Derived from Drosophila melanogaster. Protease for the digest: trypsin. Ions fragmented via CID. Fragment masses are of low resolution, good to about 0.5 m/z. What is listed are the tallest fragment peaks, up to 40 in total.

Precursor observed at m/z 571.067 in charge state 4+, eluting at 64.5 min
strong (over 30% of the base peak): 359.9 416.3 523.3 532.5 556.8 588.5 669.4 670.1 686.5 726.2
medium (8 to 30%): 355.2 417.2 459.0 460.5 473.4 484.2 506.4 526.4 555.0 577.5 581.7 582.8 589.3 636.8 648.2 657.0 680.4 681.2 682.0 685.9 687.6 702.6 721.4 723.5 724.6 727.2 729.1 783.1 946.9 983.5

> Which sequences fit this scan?
1) PQEIIHLIGQGISAHVAGAAGNK (near certain)

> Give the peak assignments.
ion	m/z
b3	355.2
b6 2+	359.9
b7 2+	416.3
y5	460.5
b15 3+	532.5
y7	588.5
y15 2+ or y8-H2O	669.4
y21 3+	686.5
y16 2+	726.2
b19 2+	946.9
b9-H2O	983.5

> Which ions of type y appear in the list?
y5, y7, y16 and y21.

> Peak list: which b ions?
b3, b6, b7, b15 and b19.